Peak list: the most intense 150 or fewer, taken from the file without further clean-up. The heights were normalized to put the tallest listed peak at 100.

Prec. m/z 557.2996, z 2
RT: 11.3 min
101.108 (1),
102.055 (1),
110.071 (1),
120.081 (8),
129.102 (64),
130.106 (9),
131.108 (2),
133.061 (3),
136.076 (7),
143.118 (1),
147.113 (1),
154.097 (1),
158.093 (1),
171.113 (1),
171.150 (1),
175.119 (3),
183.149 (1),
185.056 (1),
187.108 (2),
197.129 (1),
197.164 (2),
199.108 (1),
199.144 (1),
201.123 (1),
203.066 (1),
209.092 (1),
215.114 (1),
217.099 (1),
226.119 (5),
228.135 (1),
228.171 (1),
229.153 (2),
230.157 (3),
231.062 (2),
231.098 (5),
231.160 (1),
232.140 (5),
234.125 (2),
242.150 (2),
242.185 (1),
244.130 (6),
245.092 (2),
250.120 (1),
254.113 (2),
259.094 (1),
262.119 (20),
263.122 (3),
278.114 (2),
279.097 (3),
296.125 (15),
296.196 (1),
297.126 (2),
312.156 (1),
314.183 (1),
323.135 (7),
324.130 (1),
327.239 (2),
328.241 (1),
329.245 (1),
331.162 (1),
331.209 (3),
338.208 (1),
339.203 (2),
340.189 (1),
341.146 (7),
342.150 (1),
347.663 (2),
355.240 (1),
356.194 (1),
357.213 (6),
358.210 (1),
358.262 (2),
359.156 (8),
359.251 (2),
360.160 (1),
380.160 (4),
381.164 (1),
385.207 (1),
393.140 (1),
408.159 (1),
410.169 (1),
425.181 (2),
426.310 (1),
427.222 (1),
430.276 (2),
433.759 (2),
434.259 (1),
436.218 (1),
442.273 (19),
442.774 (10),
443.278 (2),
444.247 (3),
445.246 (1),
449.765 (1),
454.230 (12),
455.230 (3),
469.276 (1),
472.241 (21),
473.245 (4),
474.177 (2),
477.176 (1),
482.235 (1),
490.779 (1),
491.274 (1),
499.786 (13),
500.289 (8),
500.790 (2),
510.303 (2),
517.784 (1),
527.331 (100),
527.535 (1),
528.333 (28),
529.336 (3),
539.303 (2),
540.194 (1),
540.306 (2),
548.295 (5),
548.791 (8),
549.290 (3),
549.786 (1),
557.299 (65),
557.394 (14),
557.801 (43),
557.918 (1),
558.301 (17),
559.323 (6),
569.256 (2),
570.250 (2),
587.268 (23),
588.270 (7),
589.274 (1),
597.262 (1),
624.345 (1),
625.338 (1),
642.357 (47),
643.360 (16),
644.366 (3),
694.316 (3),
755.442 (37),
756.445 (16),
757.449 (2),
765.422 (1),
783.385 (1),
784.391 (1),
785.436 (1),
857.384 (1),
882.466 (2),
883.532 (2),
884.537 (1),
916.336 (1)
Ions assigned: 175.12 y1 +R, 232.14 y2 +G, 331.21 y3 +V, 430.28 y4 +V, 527.33 y5 +P, 642.36 y6 +D, 755.44 y7 +L, 883.53 y8 +K, 442.27 y8(2+), 499.79 y9(2+) +D, 231.06 b2 +DD, 359.16 b3 +K, 472.24 b4 +L, 587.27 b5 +D, 783.39 b7 +PV, 882.47 b8 +V, 158.09 y1-NH3, 215.11 y2-NH3, 314.18 y3-NH3, 510.30 y5-NH3, 624.35 y6-H2O, 433.76 y8-NH3(2+), 490.78 y9-H2O(2+), 491.27 y9-NH3(2+), 341.15 b3-H2O, 454.23 b4-H2O, 569.26 b5-H2O, 203.07 a2, 331.16 a3, 444.25 a4, 548.30 precursor-H2O(2+), 548.79 precursor-NH3(2+), 557.30 precursor(2+), 171.15 VV-CO internal, 197.13 PV internal, 199.14 VV internal, 242.19 KL internal, 244.13 DK internal, 296.20 PVV internal, 312.16 DPV internal, 357.21 DKL internal, 101.11 Imm-K, 342.15 b3-H2O iso1, 360.16 b3 iso1, 434.26 y8-NH3(2+) iso1, 442.77 y8(2+) iso1, 443.28 y8(2+) iso2, 445.25 a4 iso1, 455.23 b4-H2O iso1, 473.25 b4 iso1, 500.29 y9(2+) iso1, 500.79 y9(2+) iso2, 528.33 y5 iso1, 529.34 y5 iso2, 549.29 precursor-NH3(2+) iso1, 557.80 precursor(2+) iso1, 558.30 precursor(2+) iso2, 588.27 b5 iso1, 589.27 b5 iso2, 643.36 y6 iso1, 644.37 y6 iso2, 756.45 y7 iso1, 757.45 y7 iso2, 784.39 b7 iso1, 884.54 y8 iso1
Suggested sequence: DDKLDPVVGR
P(correct): 99%
Modified residues: none
Calculated mass: 1112.5826 Da
Mass error: +1.8 ppm
Cleavages seen: 9 of 9
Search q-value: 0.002
Neutral mass: 1112.585 Da
Stretches of unproven order: none

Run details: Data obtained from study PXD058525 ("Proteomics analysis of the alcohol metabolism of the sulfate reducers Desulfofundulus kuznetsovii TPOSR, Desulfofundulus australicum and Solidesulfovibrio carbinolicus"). Sample conditions: organism: Desulfofundulus kuznetsovii; strain: TPOSR; material: cells; genotype: wild type; treatment: electron donor: lactate (control); dose: 20 mM; time: mid-exponential phase; setting: 55 °C. Enzyme: trypsin. The instrument was Orbitrap Exploris 480, and the fragmentation method was HCD.